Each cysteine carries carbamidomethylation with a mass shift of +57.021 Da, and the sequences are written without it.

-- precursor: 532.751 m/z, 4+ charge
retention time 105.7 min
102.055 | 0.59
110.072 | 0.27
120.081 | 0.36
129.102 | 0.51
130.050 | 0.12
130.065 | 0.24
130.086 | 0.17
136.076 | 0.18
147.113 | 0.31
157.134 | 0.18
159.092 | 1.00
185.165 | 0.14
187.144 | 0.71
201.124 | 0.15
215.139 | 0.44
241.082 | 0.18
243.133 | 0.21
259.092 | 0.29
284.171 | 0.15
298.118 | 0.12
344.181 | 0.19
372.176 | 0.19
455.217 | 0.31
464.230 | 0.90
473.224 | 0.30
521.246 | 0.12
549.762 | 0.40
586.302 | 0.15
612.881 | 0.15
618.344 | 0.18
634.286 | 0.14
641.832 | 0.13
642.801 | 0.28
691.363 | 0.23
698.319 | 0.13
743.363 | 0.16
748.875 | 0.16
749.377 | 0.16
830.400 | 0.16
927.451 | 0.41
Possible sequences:
* TLEELEEWGNPSSDEKHK | 99%
Cleavages seen: 12 of 17 | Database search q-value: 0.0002 | Protein match: Prolyl endopeptidase-like (PREPL, Q4J6C6) | Location: 600-617 | Specificity: one end was not made by the enzyme
Marked peaks:
102.055 | 0.59 <E immonium>
110.072 | 0.27 <H immonium>
120.081 | 0.36 <?>
129.102 | 0.51 <y1-H2O>
130.050 | 0.12 <?>
130.065 | 0.24 <?>
130.086 | 0.17 <y1-NH3>
136.076 | 0.18 <?>
147.113 | 0.31 <y1>
157.134 | 0.18 <?>
159.092 | 1.00 <W immonium>
185.165 | 0.14 <?>
187.144 | 0.71 <a2>
201.124 | 0.15 <?>
215.139 | 0.44 <b2>
241.082 | 0.18 <internal-EE-H2O>
243.133 | 0.21 <internal-LE>
259.092 | 0.29 <internal-EE>
284.171 | 0.15 <y2>
298.118 | 0.12 <?>
344.181 | 0.19 <b3>
372.176 | 0.19 <internal-LEE>
455.217 | 0.31 <b4-H2O>
464.230 | 0.90 <y8^2+>
473.224 | 0.30 <b4>
521.246 | 0.12 <y9^2+>
549.762 | 0.40 <y10^2+>
586.302 | 0.15 <b5>
612.881 | 0.15 <?>
618.344 | 0.18 <?>
634.286 | 0.14 <y11-NH3^2+>
641.832 | 0.13 <?>
642.801 | 0.28 <y11^2+>
691.363 | 0.23 <?>
698.319 | 0.13 <y12-H2O^2+>
743.363 | 0.16 <y6>
748.875 | 0.16 <?>
749.377 | 0.16 <?>
830.400 | 0.16 <y7>
927.451 | 0.41 <y8>

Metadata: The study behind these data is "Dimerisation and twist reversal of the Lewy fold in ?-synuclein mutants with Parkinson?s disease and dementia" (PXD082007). The sample originates from Homo sapiens. Sarkosyl-insoluble pellets dissolved in hexafluoroisopropanol, dried, reduced/alkylated in urea, digested with Lys-C then trypsin, desalted on C18/Poros R3 stage tips; label-free LC-MS/MS on Q Exactive Plus Orbitrap. The sample: material: brain; extract: sarkosyl-insoluble fraction; method: label-free LC-MS/MS, Q Exactive Plus. Protein cleavage by trypsin. Fragmentation type: HCD.